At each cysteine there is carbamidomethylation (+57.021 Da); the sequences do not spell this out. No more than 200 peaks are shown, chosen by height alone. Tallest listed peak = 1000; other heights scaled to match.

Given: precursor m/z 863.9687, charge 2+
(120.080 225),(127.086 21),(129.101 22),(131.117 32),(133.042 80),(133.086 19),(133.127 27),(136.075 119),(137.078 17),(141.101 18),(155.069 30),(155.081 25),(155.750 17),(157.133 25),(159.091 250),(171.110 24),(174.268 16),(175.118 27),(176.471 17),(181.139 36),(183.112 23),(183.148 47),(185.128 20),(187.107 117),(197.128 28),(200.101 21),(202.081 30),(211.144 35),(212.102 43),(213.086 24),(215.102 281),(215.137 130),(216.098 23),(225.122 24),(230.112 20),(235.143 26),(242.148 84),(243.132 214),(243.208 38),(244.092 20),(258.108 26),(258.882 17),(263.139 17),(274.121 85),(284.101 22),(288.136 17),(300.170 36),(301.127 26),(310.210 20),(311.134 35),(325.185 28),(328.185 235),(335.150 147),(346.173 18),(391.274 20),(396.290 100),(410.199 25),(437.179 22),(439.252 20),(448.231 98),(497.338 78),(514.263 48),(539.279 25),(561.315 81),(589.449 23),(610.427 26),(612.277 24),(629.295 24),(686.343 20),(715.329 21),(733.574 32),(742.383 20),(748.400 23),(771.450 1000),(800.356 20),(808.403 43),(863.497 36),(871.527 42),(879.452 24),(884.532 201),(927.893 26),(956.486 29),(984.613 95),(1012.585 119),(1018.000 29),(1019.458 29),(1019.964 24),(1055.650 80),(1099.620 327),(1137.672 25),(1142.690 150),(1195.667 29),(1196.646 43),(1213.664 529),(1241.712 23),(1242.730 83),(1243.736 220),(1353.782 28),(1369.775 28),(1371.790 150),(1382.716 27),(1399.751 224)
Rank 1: DVLWNSQIPLLICR
Certainty: 99%
PTMs: only the fixed ones
Molecular formula: C78H127N21O21S
Precursor mass error: -0.4 ppm
Intensity explained: 58%
Taxon: Homo sapiens
Observed mass: 1725.923 Da
Order not fixed by the main ion series: D1-V2, P9-L10
Interpreted peaks: 771.450 y6+ | 1213.664 y10+ | 1099.620 y9+ | 215.102 b2+ | 159.091 W immonium | 328.185 b3+ | 1399.751 y11+ | 884.532 y7+ | 335.150 y2+ | 1012.585 y8+ | 187.107 a2+ | 448.231 y3+ | 274.121 int. IC | 242.148 int. QI | 561.315 y4+ | 133.042 C(cam) immonium | 514.263 b4+ | 183.148 int. IP-CO | 1196.646 y10-NH3+ | 300.170 int. LW | 211.144 int. IP | 202.081 int. NS | 956.486 b8+ | 1195.667 y10-H2O+ | 175.118 y1+ | 1382.716 y11-NH3+ | 301.127 int. WN | 748.400 y12-NH3++ | 216.098 int. SQ | 715.329 b6+

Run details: The sample derives from Homo sapiens. The sample: strain: HCA2-hTert; material: primary fibroblasts; genotype: wild type; treatment: heavy SILAC labeling (13C6 Arg, 13C6 Lys); time: 4 days of labeling; medium: SILAC MEM with 15% dialyzed FBS; setting: confluent quiescent culture; fraction: 8. Dissociation method: HCD.